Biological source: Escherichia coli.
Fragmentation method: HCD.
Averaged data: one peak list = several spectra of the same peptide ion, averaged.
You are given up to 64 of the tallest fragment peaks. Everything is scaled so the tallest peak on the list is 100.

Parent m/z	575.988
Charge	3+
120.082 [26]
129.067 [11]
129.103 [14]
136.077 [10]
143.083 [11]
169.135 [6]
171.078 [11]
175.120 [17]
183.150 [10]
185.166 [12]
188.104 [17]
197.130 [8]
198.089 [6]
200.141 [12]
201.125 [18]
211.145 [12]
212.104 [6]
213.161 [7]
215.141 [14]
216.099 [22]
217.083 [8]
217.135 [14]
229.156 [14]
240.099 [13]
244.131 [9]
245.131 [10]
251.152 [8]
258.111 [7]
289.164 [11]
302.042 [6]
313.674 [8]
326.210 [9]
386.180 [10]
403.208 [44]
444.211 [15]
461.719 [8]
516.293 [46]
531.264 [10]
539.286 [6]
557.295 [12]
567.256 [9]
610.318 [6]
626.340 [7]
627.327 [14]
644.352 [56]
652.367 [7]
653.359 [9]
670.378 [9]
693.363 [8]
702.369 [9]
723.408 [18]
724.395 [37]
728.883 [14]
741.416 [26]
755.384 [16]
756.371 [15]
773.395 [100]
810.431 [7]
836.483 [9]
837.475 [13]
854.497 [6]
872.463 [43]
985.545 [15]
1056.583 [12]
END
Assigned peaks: 175.120 is y(1) +R, 289.164 is y(2) +N, 403.208 is y(3) +N, 516.293 is y(4) +L, 644.352 is y(5) +Q, 773.395 is y(6) +E, 872.463 is y(7) +V, 985.545 is y(8) +L, 1056.583 is y(9) +A, 216.099 is b(2) +NT, 444.211 is b(4) +LD, 557.295 is b(5) +I, 670.378 is b(6) +L, 741.416 is b(7) +A, 854.497 is b(8) +L, 386.180 is y(3)-NH3, 627.327 is y(5)-NH3, 755.384 is y(6)-H2O, 756.371 is y(6)-NH3, 198.089 is b(2)-H2O, 539.286 is b(5)-H2O, 652.367 is b(6)-H2O, 653.359 is b(6)-NH3, 723.408 is b(7)-H2O, 724.395 is b(7)-NH3, 836.483 is b(8)-H2O, 837.475 is b(8)-NH3, 188.104 is a(2), 185.166 is int(LV-CO), 197.130 is int(TL-H2O), 213.161 is int(LV), 215.141 is int(TL), 240.099 is int(EQ-H2O), 258.111 is int(EQ)
Top hit: NTLDILALVEQLNNR
Conf.: 99%
Formula: C74H128N22O25 | Calculated monoisotopic mass: 1724.9421 Da | Share of listed intensity explained: 69% | Cleavages seen: 12 of 14 | Residues the ladder does not order: N1-T2, L3-D4